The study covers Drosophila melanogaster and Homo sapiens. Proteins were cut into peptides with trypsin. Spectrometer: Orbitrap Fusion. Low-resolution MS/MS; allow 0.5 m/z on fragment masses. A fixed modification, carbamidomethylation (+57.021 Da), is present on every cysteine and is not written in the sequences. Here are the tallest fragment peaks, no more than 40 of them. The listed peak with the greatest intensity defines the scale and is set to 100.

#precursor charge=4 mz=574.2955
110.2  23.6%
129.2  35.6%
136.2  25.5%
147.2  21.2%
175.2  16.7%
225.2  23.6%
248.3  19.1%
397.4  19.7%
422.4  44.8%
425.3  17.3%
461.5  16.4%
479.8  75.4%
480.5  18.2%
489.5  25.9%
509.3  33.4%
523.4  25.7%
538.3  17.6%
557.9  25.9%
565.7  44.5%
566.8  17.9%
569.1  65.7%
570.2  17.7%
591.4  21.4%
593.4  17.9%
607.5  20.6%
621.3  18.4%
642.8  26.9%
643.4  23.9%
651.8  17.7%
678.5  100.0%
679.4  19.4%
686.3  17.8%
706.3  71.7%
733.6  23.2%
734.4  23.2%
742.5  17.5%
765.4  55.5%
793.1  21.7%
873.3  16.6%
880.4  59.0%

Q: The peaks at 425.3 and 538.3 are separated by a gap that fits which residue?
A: The spacing comes out at 113.0. That corresponds to leucine or isoleucine (L/I), residue mass 113.1.

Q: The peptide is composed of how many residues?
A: It contains 21 residues.

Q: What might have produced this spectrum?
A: SHAELTATQAALEKEHESITK
Conf.: very high

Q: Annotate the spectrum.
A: y12^2+ at 678.5, y7^2+ at 422.4, y1-H2O at 129.2, y11^2+ at 642.8, imm H at 110.2, b2 at 225.2, y13-H2O^2+ at 733.6, y14^2+ at 793.1, y1 at 147.2, y10^2+ at 607.5, y2 at 248.3, b6-H2O at 621.3, b5 at 538.3, y13^2+ at 742.5, b4 at 425.3